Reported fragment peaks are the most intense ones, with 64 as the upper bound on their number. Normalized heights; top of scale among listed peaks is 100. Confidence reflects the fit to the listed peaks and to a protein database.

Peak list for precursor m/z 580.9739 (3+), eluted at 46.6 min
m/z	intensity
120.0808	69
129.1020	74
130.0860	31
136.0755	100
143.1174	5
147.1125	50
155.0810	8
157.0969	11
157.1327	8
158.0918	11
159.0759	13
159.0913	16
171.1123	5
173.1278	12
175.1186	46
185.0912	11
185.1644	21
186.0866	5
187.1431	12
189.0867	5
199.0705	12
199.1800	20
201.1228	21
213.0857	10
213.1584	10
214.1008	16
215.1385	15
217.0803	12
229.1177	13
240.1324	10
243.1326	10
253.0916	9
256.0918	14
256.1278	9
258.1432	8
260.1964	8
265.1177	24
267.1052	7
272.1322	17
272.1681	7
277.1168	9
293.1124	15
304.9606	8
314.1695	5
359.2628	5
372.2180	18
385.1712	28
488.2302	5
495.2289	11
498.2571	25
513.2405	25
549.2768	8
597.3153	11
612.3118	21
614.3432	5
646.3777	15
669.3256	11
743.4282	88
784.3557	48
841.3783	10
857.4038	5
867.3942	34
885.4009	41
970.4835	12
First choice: RDPGSVGDTIPSAELVK (0.99)
Modified residues: none
Calculated monoisotopic mass: 1739.9054 Da
Mass error: -3.2 ppm
Intensity explained: 46%
Protein: Proteasome activator complex subunit 4 (Psme4, Q5SSW2)
Position in protein: 1742-1758
Taxon: Mus musculus
Residues whose order the peaks leave open: R1-D2, P3-S5, S12-E14, L15-V16
Marked peaks:
ion	m/z
y1-H2O	129.1020
y1-NH3	130.0860
y1	147.1125
PSA internal	256.1278
b2	272.1322
AEL internal	314.1695
y3	359.2628
y7^2	372.2180
PSAE internal	385.1712
b5-H2O	495.2289
PSAEL internal	498.2571
b5	513.2405
b6	612.3118
y6	646.3777
b7	669.3256
y7	743.4282
b8	784.3557
a9	857.4038
b9-H2O	867.3942
b9	885.4009

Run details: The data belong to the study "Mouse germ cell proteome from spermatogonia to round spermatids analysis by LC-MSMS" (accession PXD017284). The material is from Mus musculus. The sample: material: male germ cells; time: round spermatids; fraction: fraction 1. The peptides result from digestion with trypsin. For these measurements the instrument was Q Exactive HF and fragmentation was done by HCD.